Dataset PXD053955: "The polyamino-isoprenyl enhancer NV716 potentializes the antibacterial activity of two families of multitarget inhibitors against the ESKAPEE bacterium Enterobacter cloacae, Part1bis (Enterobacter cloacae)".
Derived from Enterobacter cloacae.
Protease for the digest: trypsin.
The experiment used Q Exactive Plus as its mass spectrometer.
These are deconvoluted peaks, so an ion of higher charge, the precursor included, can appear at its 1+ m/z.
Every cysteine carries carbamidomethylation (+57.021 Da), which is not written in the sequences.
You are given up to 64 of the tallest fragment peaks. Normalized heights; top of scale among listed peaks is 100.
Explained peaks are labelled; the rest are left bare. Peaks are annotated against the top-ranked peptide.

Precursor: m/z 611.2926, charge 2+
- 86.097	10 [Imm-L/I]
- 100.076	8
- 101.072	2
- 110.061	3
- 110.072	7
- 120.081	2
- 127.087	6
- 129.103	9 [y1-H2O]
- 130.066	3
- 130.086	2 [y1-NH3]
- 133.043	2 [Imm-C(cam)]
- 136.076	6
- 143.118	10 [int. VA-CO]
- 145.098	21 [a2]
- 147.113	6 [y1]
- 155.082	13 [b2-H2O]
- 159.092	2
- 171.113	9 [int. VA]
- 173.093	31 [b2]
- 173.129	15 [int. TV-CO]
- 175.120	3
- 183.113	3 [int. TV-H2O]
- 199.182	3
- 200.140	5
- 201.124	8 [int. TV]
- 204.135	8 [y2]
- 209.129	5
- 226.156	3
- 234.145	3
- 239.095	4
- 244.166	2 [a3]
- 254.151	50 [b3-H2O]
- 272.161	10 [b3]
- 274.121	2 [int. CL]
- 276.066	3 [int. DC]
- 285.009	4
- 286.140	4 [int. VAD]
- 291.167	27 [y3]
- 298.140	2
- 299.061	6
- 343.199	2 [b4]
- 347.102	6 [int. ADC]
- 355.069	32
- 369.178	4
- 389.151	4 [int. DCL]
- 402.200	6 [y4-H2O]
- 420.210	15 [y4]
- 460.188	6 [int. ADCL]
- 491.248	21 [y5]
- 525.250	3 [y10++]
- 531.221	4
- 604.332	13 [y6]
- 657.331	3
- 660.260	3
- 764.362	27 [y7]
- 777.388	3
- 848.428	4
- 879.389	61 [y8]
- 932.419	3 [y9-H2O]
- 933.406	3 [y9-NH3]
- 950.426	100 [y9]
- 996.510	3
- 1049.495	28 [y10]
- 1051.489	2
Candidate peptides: {"ATVADCLAESGK": "very high"}
Mods: only the fixed ones; Molecular formula: C49H84N14O20S; Theoretical neutral mass: 1220.5707 Da; From protein: UDP-N-acetyl-D-mannosamine dehydrogenase (wecC, A0A7H8UAI8); Protein positions: 305-316; Observed mass: 1220.571 Da